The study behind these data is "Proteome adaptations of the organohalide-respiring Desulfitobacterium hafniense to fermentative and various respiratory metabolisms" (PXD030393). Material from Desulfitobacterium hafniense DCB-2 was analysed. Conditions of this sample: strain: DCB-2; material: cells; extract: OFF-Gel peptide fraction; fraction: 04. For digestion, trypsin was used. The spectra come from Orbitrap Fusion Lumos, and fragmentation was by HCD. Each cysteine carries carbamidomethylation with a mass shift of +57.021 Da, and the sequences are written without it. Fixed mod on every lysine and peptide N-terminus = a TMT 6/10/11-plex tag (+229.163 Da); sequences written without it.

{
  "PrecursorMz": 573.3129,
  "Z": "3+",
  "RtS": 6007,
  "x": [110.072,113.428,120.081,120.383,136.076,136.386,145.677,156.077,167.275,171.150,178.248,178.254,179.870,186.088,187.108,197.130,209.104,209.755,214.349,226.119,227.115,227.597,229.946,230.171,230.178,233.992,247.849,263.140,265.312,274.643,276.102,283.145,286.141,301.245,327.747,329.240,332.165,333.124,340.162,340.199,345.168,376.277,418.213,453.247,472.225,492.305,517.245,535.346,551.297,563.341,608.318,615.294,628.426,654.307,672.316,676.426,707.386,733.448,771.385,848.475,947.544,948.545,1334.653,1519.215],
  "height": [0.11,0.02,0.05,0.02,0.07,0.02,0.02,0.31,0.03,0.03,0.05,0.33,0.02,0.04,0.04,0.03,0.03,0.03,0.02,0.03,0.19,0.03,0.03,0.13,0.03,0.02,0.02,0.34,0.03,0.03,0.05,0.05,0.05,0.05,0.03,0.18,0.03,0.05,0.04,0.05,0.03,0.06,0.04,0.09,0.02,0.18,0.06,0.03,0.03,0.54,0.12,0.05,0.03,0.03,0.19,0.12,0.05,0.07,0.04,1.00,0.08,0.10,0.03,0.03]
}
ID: VYALGDVVGGAM(ox)LAH (almost certain, 99%)
Calculated monoisotopic mass: 1716.9072 Da
Cleavages seen: 12 of 14
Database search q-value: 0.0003
Neutral mass: 1716.917 Da
Peptide ends: one end was not made by the enzyme
Residues the ladder does not order: G10-M12
Peaks accounted for:
848.475 b6
563.341 b3
156.077 y1
227.115 y2
672.316 y7
492.305 b2
329.240 b1
230.171 tag ion
608.318 y7-CH4SO
676.426 b4
110.072 imm(H)
947.544 b7
733.448 b5
136.076 imm(Y)
301.245 a1
286.141 internal LGD
340.199 y3
333.124 internal GGAM(ox)
276.102 internal GAM(ox)
707.386 y8-CH4SO
615.294 y6
771.385 y8
186.088 internal GGA
209.104 y2-H2O
332.165 internal AM(ox)L
551.297 y6-CH4SO
535.346 a3